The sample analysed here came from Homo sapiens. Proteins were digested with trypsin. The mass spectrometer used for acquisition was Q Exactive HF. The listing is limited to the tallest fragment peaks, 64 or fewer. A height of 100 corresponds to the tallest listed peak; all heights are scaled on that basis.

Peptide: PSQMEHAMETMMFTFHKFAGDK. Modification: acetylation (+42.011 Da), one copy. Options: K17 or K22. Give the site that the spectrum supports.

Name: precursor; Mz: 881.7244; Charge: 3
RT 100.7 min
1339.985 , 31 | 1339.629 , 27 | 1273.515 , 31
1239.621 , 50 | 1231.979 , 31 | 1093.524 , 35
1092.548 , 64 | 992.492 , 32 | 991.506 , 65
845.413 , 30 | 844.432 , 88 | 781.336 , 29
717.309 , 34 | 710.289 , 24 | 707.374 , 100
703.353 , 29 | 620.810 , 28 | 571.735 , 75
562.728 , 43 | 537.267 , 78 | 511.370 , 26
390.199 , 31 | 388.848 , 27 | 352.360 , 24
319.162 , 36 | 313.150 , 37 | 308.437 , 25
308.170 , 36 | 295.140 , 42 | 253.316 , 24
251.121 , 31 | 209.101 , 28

K17 is the site: PSQMEHAMETMMFTFHK(ac)FAGDK. The ion evidence from y3 at 319.162, y4 at 390.199 and y5 at 537.267 matches a modified K17 and not a modification on K22.

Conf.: almost certain
Fragment matches: 707.374 (y6); 844.432 (y7); 537.267 (y5); 571.735 (b10^2); 991.506 (y8); 1092.548 (y9); 1239.621 (y10); 562.728 (b10-H2O^2); 295.140 (b3-H2O); 313.150 (b3); 308.170 (internal HK(ac)); 319.162 (y3); 390.199 (y4); 781.336 (b7); 710.289 (b6)